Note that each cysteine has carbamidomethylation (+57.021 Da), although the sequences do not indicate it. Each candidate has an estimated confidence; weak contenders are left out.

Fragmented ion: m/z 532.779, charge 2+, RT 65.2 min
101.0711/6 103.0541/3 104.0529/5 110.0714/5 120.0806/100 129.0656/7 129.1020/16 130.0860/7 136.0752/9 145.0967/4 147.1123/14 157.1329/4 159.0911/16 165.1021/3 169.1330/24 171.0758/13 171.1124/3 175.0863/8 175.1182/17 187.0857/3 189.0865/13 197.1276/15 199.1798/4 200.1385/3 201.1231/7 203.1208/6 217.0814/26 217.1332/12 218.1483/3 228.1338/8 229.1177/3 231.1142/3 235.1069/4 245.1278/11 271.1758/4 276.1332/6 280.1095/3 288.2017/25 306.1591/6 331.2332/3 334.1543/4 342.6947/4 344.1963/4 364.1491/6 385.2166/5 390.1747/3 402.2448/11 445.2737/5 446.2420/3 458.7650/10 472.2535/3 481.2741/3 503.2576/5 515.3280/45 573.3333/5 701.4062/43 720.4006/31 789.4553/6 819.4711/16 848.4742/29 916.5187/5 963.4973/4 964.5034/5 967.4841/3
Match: TDFWLNLR, 99%
PTMs: none
Calculated monoisotopic mass: 1063.5451 Da
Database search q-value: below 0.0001
From protein: Ubiquitin-like protein 4A (LOC116297779, A0A6P8HZY1)
What each peak is: 175.1182 is y1; 288.2017 is y2; 402.2448 is y3; 515.3280 is y4; 701.4062 is y5; 848.4742 is y6; 963.4973 is y7; 217.0814 is b2; 364.1491 is b3; 271.1758 is y2-NH3; 385.2166 is y3-NH3; 342.6947 is y5-NH3^2; 189.0865 is a2; 200.1385 is internal-LN-CO; 228.1338 is internal-LN; 306.1591 is internal-FW-CO; 334.1543 is internal-FW; 120.0806 is imm F; 159.0911 is imm W; 964.5034 is y7 M+1

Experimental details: The specimen is from Actinia fragacea. Sample conditions: material: nematocysts; extract: SDT buffer protein extract, trypsin digest. The protease used was trypsin. Data were collected on Q Exactive HF.